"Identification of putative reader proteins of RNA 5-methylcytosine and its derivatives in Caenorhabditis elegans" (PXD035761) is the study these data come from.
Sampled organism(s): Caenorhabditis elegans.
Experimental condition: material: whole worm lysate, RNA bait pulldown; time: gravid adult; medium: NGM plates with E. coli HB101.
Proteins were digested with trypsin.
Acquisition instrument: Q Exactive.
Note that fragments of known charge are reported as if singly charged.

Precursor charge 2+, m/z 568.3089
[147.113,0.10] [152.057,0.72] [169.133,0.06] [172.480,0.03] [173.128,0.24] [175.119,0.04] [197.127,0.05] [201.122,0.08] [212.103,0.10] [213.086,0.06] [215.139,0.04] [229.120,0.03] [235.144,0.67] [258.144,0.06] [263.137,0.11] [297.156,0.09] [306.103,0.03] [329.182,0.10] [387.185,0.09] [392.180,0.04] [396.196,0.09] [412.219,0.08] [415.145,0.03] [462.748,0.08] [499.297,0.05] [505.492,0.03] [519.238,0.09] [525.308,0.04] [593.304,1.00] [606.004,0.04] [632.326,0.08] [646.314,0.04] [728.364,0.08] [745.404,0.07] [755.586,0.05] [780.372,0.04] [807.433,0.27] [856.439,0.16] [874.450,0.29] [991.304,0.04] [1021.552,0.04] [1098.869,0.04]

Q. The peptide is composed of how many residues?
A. Number of residues: 10.

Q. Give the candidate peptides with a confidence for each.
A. SLQTIPAYSR - 98%

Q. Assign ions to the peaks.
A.
mz,ion
175.12,y1+
593.30,y5+
297.16,y5++
807.43,y7+
201.12,b2+
329.18,b3+
412.22,b4-H2O+
525.31,b5-H2O+
173.13,a2+
197.13,int. TI-H2O
215.14,int. TI

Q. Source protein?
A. Mitochondrial import inner membrane translocase subunit Tim21 (CELE_F32A11.1, O62198), residues 202 to 211.

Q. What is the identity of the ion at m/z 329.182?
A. That peak, m/z 329.182, is b3+: the first 3 residues (SLQ), charge 1+.

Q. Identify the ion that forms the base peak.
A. m/z 593.304 is identified as y5+, representing the last 5 residues (PAYSR), charge 1+.